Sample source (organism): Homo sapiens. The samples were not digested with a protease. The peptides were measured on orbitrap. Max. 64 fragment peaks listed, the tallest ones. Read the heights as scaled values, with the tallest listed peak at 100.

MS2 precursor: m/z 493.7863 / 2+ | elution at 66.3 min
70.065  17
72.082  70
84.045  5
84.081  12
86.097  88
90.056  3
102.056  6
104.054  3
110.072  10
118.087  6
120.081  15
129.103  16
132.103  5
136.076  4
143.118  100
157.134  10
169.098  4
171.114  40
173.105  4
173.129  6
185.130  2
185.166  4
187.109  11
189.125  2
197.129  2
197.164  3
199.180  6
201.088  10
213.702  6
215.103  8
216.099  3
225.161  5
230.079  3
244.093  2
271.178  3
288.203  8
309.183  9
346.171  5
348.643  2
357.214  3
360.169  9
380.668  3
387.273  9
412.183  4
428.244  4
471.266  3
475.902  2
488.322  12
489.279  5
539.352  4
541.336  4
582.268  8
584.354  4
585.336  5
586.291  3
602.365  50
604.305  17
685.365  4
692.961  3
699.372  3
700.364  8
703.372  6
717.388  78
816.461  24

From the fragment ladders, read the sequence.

With a charge of 2+, the precursor at m/z 493.7863 amounts to 985.558 Da as a neutral molecule.

y series, C-terminal residue first, counted from water plus a proton (19.018):
y1 132.103: +113.085 = L/I
y2 288.203: +156.100 = R
y3 387.273: +99.070 = V
y4 488.322: +101.049 = T
y5 602.365: +114.043 = N
y6 717.388: +115.023 = D
y7 816.461: +99.073 = V
Gap between the last y ion and the whole peptide (MH+): 170.10 = a gap that fits A + V, or G + L/I (order open)

Series: b; read from: N-terminus; start: a proton (1.007):
b2 171.114: +170.107 = a gap that fits A + V, or G + L/I (order open)
b? 699.372: +528.258 = residues not identified by this step
Interval from the last b ion to the full peptide (MH+ less H2O): 269.18 = a gap that fits L/I + R (order open)

Putting the steps together: [gap 170.107]VDNTVRL. This is not a full sequence. L stands for leucine or isoleucine, which have the same mass.

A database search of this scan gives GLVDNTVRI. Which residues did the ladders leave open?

170.107: GL, 170.106 by calculation
Its calculated mass is 985.556 Da, and the precursor gives 985.558.

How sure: 99%
Peak assignments:
imm(V) 72.082
imm(L/I) 86.097
y1 132.103
a2 143.118
b2 171.114
internal VD-CO 187.109
internal VD 215.103
internal NT 216.099
internal DN 230.079
y2-NH3 271.178
y2 288.203
y3 387.273
b8++ 428.244
y4 488.322
y5-H2O 584.354
y5-NH3 585.336
y5 602.365
b7 699.372
y6-NH3 700.364
y6 717.388
y7 816.461